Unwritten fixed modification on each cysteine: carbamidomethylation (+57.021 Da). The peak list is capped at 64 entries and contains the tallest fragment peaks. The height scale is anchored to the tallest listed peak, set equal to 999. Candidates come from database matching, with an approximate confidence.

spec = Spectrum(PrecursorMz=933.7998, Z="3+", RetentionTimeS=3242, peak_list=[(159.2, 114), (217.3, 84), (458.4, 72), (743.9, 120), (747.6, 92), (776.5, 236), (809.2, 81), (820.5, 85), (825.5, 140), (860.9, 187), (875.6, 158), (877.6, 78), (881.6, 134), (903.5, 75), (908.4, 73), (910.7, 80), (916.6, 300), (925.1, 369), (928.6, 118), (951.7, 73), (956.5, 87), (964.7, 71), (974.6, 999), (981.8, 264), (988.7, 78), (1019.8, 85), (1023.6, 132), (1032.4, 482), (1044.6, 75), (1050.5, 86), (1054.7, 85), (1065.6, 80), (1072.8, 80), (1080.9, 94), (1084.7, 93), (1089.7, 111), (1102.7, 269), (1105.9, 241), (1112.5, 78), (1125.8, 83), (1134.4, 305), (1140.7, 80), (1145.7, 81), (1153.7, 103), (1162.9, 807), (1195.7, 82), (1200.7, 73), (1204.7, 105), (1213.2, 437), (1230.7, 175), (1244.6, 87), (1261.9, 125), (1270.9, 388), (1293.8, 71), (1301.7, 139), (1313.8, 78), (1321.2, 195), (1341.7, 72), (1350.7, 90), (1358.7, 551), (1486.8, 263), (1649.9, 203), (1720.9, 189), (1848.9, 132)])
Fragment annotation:
159.2  b2
458.4  b5-H2O
743.9  y13(2+)
776.5  y6
809.2  y22(3+)
820.5  b9-H2O
825.5  y14(2+)
860.9  y15(2+)
877.6  y7
925.1  y16(2+)
951.7  b10
956.5  y8-H2O
974.6  y8
981.8  y17(2+)
1032.4  y18(2+)
1084.7  y9-H2O
1102.7  y9
1105.9  y19(2+)
1134.4  y20(2+)
1153.7  y21-H2O(2+)
1162.9  y21(2+)
1213.2  y22(2+)
1230.7  y10
1261.9  y23-H2O(2+)
1270.9  y23(2+)
1301.7  y11
1321.2  y24(2+)
1341.7  y12-NH3
1358.7  y12
1486.8  y13
1649.9  y14
1720.9  y15
1848.9  y16
Top candidate: SATDTGGFTIQAYKGAQKPTPMELMR (confidence 0.99)
Molecular formula: C121H195N33O39S2
Theoretical neutral mass: 2798.3731 Da
Precursor error: +1.6 ppm
Source protein: Putative monooxygenase p33MONOX (KIAA1191, A0A6J0TEH3)
Residues: 237-262
Observed mass: 2798.378 Da
Order not fixed by the main ion series: S1-A2, P21-R26

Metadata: The specimen is from Pogona vitticeps. Peptides were produced with trypsin as the protease. Note that the instrument was Orbitrap Fusion Lumos. The fragment scans are low resolution (about ±0.5 m/z).